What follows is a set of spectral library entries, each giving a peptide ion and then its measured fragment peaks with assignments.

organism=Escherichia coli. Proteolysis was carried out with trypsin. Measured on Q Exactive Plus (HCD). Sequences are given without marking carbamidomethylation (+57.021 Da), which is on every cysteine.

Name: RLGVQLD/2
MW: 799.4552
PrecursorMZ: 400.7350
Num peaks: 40
70.066 20
72.081 33 Imm-V
74.061 3
84.045 15 Imm-Q-NH3
84.081 4
86.097 100 Imm-L/I
88.040 4 Imm-D
101.071 10 Imm-Q
110.072 8
120.081 12
129.066 4
129.102 7
130.086 3
134.045 11 y(1)
147.113 5
157.133 30
173.129 4
175.119 13
185.129 6
185.165 4
197.129 5
201.123 10
204.134 4
229.117 7 y(2)-H2O
246.156 4
247.129 9 y(2)
277.675 3 b(5)(2+)
323.159 9
327.214 4 b(3)
344.183 6
379.208 3
388.256 4
391.250 4
394.197 4
426.282 13 b(4)
443.308 5
449.712 4
508.250 2
526.344 3 a(5)
554.341 11 b(5)
Estimated probability: 90%